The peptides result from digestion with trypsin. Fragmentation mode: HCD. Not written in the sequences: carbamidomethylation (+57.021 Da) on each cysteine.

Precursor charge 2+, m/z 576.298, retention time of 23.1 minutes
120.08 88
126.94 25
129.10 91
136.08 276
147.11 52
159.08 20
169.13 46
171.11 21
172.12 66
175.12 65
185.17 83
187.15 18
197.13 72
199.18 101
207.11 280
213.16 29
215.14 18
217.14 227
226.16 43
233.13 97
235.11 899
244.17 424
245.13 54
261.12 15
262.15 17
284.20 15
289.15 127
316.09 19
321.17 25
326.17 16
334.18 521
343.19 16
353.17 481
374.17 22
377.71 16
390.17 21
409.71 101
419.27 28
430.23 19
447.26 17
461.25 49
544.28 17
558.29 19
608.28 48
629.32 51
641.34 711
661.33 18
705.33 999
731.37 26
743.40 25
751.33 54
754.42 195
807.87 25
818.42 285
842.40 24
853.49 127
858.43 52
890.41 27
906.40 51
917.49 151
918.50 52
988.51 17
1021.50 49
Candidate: YAVLPM[Oxidation]AQSR
Confidence: firm
Next best: n/a
Elemental formula: C50H82N14O15S; Share of listed intensity explained: 72%; Cleavages seen: 8 of 9; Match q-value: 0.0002
Identified fragments: 175.12 is y1; 262.15 is y2; 461.25 is y4; 608.28 is y5; 705.33 is y6; 353.17 is y6(2+); 818.42 is y7; 409.71 is y7(2+); 917.49 is y8; 988.51 is y9; 235.11 is b2; 334.18 is b3; 447.26 is b4; 544.28 is y5-CH4SO; 641.34 is y6-CH4SO; 321.17 is y6-CH4SO(2+); 754.42 is y7-CH4SO; 377.71 is y7-CH4SO(2+); 853.49 is y8-CH4SO; 207.11 is a2; 419.27 is a4; 171.11 is internal-AV; 185.17 is internal-VL-CO; 213.16 is internal-VL; 284.20 is internal-AVL; 136.08 is imm(Y)